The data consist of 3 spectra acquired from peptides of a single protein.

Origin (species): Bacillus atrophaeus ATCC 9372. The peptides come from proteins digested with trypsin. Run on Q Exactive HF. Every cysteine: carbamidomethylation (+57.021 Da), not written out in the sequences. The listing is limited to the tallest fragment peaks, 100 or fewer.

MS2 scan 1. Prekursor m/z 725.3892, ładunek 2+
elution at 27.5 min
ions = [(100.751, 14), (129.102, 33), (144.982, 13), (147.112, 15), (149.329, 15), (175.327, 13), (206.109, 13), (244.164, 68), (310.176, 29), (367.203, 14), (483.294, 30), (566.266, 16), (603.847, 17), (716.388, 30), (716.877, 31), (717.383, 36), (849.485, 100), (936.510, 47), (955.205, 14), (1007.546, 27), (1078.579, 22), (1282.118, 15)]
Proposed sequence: QDKAASPPATPAAPK
Estimated probability: 99%
Other possibilities: none close
Annotation: 147.112 [y1]; 244.164 [y2]; 483.294 [y5]; 849.485 [y9]; 936.510 [y10]; 1007.546 [y11]; 1078.579 [y12]; 603.847 [y13²⁺]; 129.102 [y1-H2O]; 716.388 [parent-H2O²⁺]; 716.877 [parent-NH3²⁺]; 717.383 [parent-NH3²⁺+i]

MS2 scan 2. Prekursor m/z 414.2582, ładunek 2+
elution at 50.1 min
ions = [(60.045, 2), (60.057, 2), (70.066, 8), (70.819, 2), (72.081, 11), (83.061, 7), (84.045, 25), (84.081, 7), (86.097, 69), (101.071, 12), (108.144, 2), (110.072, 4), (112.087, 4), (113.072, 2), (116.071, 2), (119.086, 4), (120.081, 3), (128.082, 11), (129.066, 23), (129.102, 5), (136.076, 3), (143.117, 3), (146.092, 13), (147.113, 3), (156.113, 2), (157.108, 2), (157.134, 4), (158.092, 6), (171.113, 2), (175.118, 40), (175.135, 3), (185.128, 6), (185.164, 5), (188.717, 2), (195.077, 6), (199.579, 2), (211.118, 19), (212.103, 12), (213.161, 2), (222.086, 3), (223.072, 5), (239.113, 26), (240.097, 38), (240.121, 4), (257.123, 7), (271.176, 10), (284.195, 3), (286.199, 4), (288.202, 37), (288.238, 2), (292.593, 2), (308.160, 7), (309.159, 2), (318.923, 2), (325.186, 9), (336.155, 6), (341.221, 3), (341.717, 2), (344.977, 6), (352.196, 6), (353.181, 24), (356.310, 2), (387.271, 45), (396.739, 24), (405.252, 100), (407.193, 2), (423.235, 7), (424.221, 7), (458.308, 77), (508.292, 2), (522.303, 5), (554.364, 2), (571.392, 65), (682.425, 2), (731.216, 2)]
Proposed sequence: QQLAVLR
Estimated probability: 99%
Other possibilities: none close
Annotation: 175.118 [y1]; 288.202 [y2]; 387.271 [y3]; 458.308 [y4]; 571.392 [y5]; 286.199 [y5²⁺]; 257.123 [b2]; 157.108 [y1-H2O]; 158.092 [y1-NH3]; 271.176 [y2-NH3]; 554.364 [y5-NH3]; 682.425 [y6-NH3]; 341.717 [y6-NH3²⁺]; 239.113 [b2-H2O]; 240.097 [b2-NH3]; 352.196 [b3-H2O]; 353.181 [b3-NH3]; 423.235 [b4-H2O]; 424.221 [b4-NH3]; 522.303 [b5-H2O]; 101.071 [a1]; 405.252 [parent-H2O²⁺]; 143.117 [internal AV-CO]; 157.134 [internal LA-CO]; 171.113 [internal AV]; 185.128 [internal LA]; 185.164 [internal VL-CO]; 213.161 [internal VL]; 284.195 [internal LAV]; 72.081 [imm(V)]; 84.045 [imm(Q-NH3)]; 86.097 [imm(L/I)]; 112.087 [imm(R-NH3)]

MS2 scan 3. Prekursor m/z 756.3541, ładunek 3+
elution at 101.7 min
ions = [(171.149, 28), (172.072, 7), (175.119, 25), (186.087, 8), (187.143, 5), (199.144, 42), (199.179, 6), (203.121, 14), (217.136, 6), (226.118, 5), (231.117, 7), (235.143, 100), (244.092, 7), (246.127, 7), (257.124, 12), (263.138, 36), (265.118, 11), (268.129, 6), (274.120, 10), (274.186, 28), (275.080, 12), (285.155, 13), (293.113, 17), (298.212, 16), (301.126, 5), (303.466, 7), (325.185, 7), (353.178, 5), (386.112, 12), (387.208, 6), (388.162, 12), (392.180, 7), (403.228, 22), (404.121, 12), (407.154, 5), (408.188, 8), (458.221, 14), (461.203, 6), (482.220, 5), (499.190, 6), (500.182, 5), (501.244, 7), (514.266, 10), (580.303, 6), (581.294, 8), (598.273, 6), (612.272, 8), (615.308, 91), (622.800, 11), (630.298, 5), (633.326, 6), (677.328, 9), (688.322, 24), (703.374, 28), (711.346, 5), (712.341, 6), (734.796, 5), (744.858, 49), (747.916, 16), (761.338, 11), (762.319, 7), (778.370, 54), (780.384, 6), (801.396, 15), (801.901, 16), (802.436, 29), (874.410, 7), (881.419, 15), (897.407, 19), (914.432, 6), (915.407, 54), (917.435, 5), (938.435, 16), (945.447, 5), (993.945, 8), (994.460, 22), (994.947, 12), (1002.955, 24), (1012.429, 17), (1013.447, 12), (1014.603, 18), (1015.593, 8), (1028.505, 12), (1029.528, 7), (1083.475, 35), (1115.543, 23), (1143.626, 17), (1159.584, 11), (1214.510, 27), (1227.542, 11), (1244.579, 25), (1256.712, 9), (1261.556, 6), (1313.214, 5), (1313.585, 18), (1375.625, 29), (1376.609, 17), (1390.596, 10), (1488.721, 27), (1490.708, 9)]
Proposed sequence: VYENCILMESIHYPDEVR
Estimated probability: 99%
Other possibilities: none close
Annotation: 175.119 [y1]; 274.186 [y2]; 403.228 [y3]; 615.308 [y5]; 778.370 [y6]; 458.221 [y7²⁺]; 1028.505 [y8]; 1115.543 [y9]; 1244.579 [y10]; 622.800 [y10²⁺]; 1375.625 [y11]; 688.322 [y11²⁺]; 1488.721 [y12]; 744.858 [y12²⁺]; 801.396 [y13²⁺]; 881.419 [y14²⁺]; 938.435 [y15²⁺]; 1002.955 [y16²⁺]; 263.138 [b2]; 392.180 [b3]; 598.273 [y5-NH3]; 897.407 [y7-H2O]; 993.945 [y16-H2O²⁺]; 762.319 [b6-NH3]; 874.410 [b7-H2O]; 235.143 [a2]; 244.092 [internal EN]; 246.127 [internal CI-CO]; 265.118 [internal YE-CO]; 274.120 [internal CI]; 275.080 [internal NC]; 293.113 [internal YE]; 386.112 [internal ENC-H2O]; 387.208 [internal CIL]; 388.162 [internal NCI]; 404.121 [internal ENC]; 407.154 [internal YEN]; 461.203 [internal LMES]; 501.244 [internal NCIL]; 801.901 [y13²⁺+i]

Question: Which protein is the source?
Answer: Non-homologous end joining protein Ku (ku, A0ABN3Z7J4).

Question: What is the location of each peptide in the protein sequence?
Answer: QQLAVLR (147-153), VYENCILMESIHYPDEVR (154-171), QDKAASPPATPAAPK (262-276).

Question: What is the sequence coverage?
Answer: The coverage comes to 40 of 294 residues, or 14%.